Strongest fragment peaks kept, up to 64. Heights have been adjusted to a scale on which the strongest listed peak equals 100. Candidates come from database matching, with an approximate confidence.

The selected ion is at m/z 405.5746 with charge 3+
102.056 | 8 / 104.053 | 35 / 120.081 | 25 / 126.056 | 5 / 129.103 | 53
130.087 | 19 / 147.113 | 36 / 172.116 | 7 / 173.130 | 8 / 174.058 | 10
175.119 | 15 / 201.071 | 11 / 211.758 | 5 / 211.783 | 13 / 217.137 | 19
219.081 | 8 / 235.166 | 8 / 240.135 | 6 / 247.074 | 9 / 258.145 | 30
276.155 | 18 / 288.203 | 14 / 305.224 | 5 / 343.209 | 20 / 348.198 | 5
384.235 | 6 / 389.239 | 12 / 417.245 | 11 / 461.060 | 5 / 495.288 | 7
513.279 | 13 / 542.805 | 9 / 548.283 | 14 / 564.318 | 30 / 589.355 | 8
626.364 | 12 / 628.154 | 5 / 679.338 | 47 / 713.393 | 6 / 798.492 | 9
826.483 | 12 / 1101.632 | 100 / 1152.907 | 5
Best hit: INRLESLIEK
Confidence: 99%
Mods: none
Elemental formula: C53H95N15O17
Theoretical neutral mass: 1213.7030 Da
Matched intensity: 49%
Backbone bonds with an ion: 7 of 9
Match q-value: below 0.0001
Protein match: Uncharacterized metallophosphoesterase-like protein YydB (yydB, Q45600)
Protein positions: 314-323
Protein's organism: Bacillus subtilis
Neutral mass: 1213.702 Da
Peak labels: 102.056 is imm(E), 129.103 is y(1)-H2O, 130.087 is y(1)-NH3, 147.113 is y(1), 258.145 is y(2)-H2O, 276.155 is y(2), 348.198 is b(6)-H2O²⁺, 384.235 is b(3), 389.239 is y(3), 513.279 is internal NRLE, 542.805 is y(9)-NH3²⁺, 589.355 is y(5), 626.364 is b(5), 713.393 is b(6), 826.483 is b(7), 1101.632 is y(9)

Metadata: The specimen is from Bacillus subtilis subsp. subtilis str. 168. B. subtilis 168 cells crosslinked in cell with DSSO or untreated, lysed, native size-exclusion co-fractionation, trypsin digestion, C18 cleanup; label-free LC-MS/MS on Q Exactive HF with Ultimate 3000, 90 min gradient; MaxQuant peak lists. Experimental condition: strain: 168. The digesting enzyme was trypsin.